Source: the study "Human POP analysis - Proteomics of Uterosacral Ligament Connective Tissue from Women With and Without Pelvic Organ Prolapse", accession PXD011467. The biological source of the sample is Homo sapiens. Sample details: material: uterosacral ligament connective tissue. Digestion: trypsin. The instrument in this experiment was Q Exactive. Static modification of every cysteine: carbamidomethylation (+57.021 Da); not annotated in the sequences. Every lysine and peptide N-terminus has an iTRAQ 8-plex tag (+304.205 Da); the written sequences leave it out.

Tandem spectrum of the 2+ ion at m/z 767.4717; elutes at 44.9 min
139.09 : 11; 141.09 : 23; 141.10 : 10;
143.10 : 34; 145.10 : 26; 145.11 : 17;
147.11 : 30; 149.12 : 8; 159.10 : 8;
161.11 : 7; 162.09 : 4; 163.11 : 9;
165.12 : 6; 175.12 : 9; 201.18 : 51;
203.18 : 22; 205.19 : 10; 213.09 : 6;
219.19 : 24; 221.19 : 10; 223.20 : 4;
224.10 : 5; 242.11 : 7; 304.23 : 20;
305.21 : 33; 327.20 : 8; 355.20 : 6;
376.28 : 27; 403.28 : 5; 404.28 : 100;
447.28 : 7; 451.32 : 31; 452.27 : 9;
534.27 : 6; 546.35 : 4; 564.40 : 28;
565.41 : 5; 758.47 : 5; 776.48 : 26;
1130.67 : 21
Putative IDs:
- VPSGLPDLK 0.99
Monoisotopic mass: 1532.9388 Da | Mass error: -6.5 ppm | Bonds covered: 4 of 8 | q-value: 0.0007 | Observed mass: 1532.929 Da
What each peak is: int PSG-H2O 224.10 | int PSG 242.11 | int PSGL 355.20 | a1 376.28 | b1 404.28 | y1 451.32 | y2 564.40 | b5 758.47 | y4 776.48 | y8 1130.67